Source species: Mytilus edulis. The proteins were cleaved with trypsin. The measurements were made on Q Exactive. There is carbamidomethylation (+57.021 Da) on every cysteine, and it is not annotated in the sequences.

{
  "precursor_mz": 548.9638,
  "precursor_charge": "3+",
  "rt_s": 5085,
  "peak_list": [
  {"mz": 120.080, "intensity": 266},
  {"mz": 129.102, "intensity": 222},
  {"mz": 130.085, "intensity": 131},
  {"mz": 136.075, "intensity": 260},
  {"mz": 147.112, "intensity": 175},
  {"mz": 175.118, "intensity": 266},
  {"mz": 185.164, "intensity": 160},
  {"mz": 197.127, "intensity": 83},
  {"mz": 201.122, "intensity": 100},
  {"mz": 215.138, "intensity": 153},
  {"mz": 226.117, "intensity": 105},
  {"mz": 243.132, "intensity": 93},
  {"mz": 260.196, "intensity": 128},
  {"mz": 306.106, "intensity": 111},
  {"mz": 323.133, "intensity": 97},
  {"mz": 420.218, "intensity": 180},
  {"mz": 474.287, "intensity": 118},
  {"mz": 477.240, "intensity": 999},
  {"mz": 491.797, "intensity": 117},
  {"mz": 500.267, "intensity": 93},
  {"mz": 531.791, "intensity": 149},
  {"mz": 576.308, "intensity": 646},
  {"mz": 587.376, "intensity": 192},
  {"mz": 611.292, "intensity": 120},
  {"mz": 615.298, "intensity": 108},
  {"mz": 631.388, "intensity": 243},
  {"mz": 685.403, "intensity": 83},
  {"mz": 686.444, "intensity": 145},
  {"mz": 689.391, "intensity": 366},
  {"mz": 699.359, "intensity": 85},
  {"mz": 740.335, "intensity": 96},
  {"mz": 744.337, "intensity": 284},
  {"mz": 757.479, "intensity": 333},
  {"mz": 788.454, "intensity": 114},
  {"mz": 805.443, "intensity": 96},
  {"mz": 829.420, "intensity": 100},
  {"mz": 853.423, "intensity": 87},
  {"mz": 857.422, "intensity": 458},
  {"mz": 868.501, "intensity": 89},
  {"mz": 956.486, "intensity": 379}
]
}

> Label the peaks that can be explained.
175.118 y1, 215.138 EI-CO internal, 243.132 EI internal, 420.218 y4, 477.240 y5, 500.267 b4, 576.308 y6, 615.298 b5, 689.391 y7, 744.337 b6, 788.454 y8, 857.422 b7, 956.486 b8

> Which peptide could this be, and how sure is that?
KEEIDEIVLVGGSTR [near certain, 99%]

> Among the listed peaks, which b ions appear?
b4, b5, b6, b7 and b8.